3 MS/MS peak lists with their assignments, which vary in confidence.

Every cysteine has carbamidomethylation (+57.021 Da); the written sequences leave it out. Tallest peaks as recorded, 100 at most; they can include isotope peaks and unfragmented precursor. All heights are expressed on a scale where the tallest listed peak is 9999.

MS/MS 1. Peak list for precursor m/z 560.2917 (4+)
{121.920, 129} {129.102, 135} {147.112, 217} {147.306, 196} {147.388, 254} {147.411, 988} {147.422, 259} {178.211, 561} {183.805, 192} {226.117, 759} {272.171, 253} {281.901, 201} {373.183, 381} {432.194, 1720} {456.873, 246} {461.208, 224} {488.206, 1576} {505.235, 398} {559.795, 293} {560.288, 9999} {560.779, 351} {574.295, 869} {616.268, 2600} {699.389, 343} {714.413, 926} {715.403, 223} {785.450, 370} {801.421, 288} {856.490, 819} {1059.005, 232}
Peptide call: RTN(deam)DQPQINTNVAAPNKVEK 0.90
Ions assigned: 147.112: y1 | 714.413: y6 | 785.450: y7 | 856.490: y8 | 699.389: y13++ | 373.183: b3 | 488.206: b4 | 616.268: b5 | 129.102: y1-H2O | 560.288: precursor++++ | 226.117: internal QP

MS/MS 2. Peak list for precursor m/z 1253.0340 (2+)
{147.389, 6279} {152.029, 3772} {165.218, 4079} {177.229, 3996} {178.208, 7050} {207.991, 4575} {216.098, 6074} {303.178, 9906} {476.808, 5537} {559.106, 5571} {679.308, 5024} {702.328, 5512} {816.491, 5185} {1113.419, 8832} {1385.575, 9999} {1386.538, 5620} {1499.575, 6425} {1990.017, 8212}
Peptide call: NTLDGLNEFDGTNSCYFHDGAR via the M+2 peak 0.60; alternatively none of these 0.40
Ions assigned: 303.178: y3 | 702.328: y6 | 1499.575: y13 | 216.098: b2

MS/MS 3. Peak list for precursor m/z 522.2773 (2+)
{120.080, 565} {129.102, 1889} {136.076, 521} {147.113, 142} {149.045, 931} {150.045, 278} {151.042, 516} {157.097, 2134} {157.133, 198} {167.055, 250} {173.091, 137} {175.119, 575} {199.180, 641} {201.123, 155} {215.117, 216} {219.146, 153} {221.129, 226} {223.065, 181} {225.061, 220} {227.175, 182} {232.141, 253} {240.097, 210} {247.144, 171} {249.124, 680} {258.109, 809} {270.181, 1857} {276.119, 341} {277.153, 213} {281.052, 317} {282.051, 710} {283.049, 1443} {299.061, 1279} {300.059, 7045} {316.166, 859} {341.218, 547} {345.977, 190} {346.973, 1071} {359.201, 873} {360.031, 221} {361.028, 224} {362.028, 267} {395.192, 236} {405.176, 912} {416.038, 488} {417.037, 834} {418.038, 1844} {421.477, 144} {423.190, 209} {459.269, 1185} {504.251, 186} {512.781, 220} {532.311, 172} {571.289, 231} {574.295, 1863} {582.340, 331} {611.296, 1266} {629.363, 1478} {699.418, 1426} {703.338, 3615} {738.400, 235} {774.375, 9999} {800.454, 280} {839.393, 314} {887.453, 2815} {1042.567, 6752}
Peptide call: (carb)-LIAEDVQGR 0.85; alternatively none of these 0.15
Ions assigned: 175.119: y1 | 232.141: y2 | 459.269: y4 | 574.295: y5 | 703.338: y6 | 774.375: y7 | 887.453: y8 | 157.097: b1 | 270.181: b2 | 341.218: b3 | 215.117: y2-NH3 | 129.102: a1

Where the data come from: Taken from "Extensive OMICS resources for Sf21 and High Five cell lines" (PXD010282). The study's record names Spodoptera frugiperda and Trichoplusia ni. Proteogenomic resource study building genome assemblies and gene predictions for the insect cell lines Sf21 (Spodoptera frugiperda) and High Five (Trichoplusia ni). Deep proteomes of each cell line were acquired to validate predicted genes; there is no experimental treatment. The protein sample was treated with trypsin for digestion. Fragment m/z values are singly charged equivalents where a charge could be assigned, and as recorded otherwise.